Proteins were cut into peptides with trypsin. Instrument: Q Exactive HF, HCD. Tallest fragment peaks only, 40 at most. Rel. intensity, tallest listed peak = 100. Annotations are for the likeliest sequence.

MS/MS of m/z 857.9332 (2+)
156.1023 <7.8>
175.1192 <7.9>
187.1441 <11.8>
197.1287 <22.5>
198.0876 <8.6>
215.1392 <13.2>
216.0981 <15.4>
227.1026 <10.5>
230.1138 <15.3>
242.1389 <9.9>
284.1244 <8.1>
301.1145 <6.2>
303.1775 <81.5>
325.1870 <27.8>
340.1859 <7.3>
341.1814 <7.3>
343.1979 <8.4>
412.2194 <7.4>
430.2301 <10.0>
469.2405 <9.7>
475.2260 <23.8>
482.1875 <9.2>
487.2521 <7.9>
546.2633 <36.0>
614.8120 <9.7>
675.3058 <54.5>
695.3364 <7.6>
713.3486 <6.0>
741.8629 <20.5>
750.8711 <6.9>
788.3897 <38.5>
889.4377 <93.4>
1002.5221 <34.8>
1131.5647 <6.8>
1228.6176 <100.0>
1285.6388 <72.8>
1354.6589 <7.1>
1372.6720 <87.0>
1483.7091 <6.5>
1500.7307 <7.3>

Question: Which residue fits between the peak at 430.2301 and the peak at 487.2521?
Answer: The residue matching the gap of 57.0220 is glycine (G), residue mass 57.0215.

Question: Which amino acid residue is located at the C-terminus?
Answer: Residue: arginine (R).

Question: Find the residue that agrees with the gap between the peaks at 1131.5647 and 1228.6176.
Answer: They sit 97.0529 apart, and that matches proline (P) (residue mass 97.0528).

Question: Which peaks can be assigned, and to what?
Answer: 175.1192 is y1, 303.1775 is y2, 475.2260 is y4, 546.2633 is y5, 675.3058 is y6, 788.3897 is y7, 889.4377 is y8, 1002.5221 is y9, 1131.5647 is y10, 1228.6176 is y11, 614.8120 is y11²⁺, 1285.6388 is y12, 1372.6720 is y13, 1500.7307 is y14, 750.8711 is y14²⁺, 215.1392 is b2, 343.1979 is b3, 430.2301 is b4, 487.2521 is b5, 713.3486 is b7, 1354.6589 is y13-H2O, 1483.7091 is y14-NH3, 741.8629 is y14-H2O²⁺, 197.1287 is b2-H2O, 325.1870 is b3-H2O, 412.2194 is b4-H2O, 469.2405 is b5-H2O, 695.3364 is b7-H2O, 187.1441 is a2, 198.0876 is internal-QS-H2O, 216.0981 is internal-QS, 227.1026 is internal-PE, 230.1138 is internal-TQ, 284.1244 is internal-GPE, 301.1145 is internal-GDQ, 340.1859 is internal-PEL

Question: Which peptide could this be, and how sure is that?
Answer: LTQSGPELTIEAGDQR
Posterior probability: 0.99
Could also be: nothing close

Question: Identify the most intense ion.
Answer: m/z 1228.6176 is assigned as y11, that is, the last 11 residues (PELTIEAGDQR), charge 1+.